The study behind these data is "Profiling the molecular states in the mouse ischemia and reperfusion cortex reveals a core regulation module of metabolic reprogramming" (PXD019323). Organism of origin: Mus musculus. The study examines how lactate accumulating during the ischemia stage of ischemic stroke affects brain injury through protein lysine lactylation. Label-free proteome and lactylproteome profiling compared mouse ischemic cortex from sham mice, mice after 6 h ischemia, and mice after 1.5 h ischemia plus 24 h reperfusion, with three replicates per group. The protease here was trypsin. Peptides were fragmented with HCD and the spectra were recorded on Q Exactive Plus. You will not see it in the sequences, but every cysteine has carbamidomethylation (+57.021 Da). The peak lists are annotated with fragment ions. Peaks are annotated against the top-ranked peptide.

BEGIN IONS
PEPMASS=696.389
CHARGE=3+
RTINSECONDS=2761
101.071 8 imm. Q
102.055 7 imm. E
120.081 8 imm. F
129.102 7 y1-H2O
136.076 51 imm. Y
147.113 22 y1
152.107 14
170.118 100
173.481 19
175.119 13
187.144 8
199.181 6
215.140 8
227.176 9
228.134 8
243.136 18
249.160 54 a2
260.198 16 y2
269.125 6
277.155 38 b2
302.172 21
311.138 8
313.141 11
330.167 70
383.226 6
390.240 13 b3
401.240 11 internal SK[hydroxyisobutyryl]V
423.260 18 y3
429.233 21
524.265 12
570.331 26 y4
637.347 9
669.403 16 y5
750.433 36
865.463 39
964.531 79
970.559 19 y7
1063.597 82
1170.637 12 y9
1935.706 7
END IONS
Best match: YLILNATQAESK[hydroxyisobutyryl]VFYLK 0.90
Formula: C99H155N21O28 | Share of listed intensity explained: 35% | Backbone bonds with an ion: 9 of 16 | Source protein: 14-3-3 protein beta/alpha (Ywhab, Q9CQV8) | Position in protein: 106-122 | Neutral mass: 2086.145 Da